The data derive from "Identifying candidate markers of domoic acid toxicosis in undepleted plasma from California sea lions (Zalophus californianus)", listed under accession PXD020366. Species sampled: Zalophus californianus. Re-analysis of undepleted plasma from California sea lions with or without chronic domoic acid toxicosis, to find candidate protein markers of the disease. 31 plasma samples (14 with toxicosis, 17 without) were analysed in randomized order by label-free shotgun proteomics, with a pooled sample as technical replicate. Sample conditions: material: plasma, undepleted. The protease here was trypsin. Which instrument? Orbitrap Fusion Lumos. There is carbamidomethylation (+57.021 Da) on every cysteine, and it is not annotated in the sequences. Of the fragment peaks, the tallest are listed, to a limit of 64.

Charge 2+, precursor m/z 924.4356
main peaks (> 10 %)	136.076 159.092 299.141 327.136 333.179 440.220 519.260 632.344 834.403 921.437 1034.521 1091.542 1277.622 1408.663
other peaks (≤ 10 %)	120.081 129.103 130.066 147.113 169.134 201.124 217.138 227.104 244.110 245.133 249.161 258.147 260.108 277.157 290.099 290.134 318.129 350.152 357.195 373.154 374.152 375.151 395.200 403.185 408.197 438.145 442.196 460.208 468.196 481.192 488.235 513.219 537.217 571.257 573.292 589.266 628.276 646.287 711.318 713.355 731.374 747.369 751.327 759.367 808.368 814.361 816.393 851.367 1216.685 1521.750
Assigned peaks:
- 147.113: y1 +K
- 333.179: y3 +GE
- 519.260: y4 +W
- 632.344: y5 +L
- 747.369: y6 +D
- 834.403: y7 +S
- 921.437: y8 +S
- 1034.521: y9 +I
- 1091.542: y10 +G
- 1277.622: y11 +W
- 1408.663: y12 +M
- 1521.750: y13 +L
- 327.136: b2 +YY
- 440.220: b3 +L
- 571.257: b4 +M
- 814.361: b6 +WG
- 129.103: y1-H2O
- 258.147: y2-H2O
- 816.393: y7-H2O
- 299.141: a2
- 201.124: int IS
- 217.138: int LM-CO
- 244.110: int WG
- 245.133: int LM
- 249.161: int YL-CO
- 277.157: int YL
- 290.099: int SSD
- 290.134: int MW-CO
- 318.129: int MW
- 357.195: int WGI
- 373.154: int WGE
- 375.151: int MWG
- 403.185: int ISSD
- 408.197: int YLM
- 488.235: int LMWG
- 136.076: Y immonium
- 159.092: W immonium
Top candidate: YYLMWGISSDLWGEK
P(correct): 0.99
Alternative assignments: n/a
Formula: C88H122N18O24S; Calculated monoisotopic mass: 1846.8600 Da; Precursor mass error: -1.8 ppm; Matched intensity: 83%; Protein match: Complement C3 (C3, A0A6J2C6Z1)